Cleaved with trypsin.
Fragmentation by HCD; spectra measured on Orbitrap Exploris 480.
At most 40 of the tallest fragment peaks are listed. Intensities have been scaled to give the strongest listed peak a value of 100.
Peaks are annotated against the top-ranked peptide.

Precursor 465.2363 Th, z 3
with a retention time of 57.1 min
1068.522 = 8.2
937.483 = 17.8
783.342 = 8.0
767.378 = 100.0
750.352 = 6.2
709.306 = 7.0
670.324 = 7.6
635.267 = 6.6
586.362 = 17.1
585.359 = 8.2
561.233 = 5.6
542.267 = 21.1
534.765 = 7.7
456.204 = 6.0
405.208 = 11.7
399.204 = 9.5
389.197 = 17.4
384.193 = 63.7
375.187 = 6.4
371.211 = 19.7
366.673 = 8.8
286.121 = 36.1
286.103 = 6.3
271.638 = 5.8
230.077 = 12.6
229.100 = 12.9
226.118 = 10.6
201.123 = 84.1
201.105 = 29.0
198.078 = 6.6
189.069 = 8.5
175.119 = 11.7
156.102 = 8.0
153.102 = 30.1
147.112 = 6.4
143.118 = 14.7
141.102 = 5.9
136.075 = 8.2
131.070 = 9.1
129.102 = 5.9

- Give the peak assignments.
  175.119 y1 +R, 405.208 y3 +TE, 542.267 y4 +H, 271.638 y4 2+, 670.324 y5 +Q, 767.378 y6 +P, 384.193 y6 2+, 937.483 y8 +GI, 1068.522 y9 +M, 534.765 y9 2+, 389.197 y10 3+ +P, 750.352 y6-NH3, 375.187 y6-H2O 2+, 201.123 a2, 189.069 internal MG, 201.105 internal PM-CO, 226.118 internal PQ, 229.100 internal PM, 286.121 internal PMG, 399.204 internal IPMG

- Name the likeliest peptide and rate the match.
  * DIPMGIPQHTER (fairly high)